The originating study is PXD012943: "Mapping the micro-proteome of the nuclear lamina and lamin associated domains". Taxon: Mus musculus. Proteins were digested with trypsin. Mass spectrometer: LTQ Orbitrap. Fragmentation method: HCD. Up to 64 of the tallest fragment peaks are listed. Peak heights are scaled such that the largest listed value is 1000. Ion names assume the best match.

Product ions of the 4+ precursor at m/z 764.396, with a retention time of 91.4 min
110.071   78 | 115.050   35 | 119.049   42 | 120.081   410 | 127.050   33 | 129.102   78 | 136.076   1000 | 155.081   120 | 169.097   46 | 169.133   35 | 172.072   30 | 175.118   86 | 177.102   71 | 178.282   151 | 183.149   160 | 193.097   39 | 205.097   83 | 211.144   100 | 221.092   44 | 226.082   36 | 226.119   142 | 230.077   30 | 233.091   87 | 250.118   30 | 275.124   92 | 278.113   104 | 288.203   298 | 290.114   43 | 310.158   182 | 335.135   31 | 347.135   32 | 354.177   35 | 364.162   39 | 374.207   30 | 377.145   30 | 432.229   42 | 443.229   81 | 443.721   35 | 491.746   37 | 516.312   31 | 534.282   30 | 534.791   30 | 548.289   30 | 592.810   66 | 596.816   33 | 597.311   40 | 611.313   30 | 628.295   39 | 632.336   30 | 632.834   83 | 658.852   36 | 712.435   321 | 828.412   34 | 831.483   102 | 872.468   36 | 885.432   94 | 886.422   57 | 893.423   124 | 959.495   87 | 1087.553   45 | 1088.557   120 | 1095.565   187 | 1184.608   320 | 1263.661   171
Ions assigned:
mz,ion
175.118,y1 +R
288.203,y2 +L
516.312,y4 +LD
712.435,y6 +PV
872.468,y7 +C(cam)
959.495,y8 +S
1087.553,y10 +GA
1184.608,y11 +P
592.810,y11++
275.124,b2 +HH
628.295,b5 +PQQ
828.412,b7 +LS
885.432,b8 +G
491.746,b9++ +P
1095.565,b10 +L
548.289,b10++
596.816,b11++ +P
1263.661,b12 +A
632.336,b12++
155.081,internal-GP
169.097,internal-PA
183.149,internal-PL-CO
211.144,internal-PL
226.119,internal-PQ
354.177,internal-PQQ
374.207,internal-PLY
611.313,internal-PQQLSG
110.071,H immonium
120.081,F immonium
136.076,Y immonium
Rank 1: HHPQQLSGPLPAPLYSFPGASC(cam)PVLDLR (confidence 99%)
Modifications: carbamidomethylation on C22
Formula: C139H212N38O38S
Calculated monoisotopic mass: 3053.5545 Da
Explained intensity: 67%
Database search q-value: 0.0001
Species: Mus musculus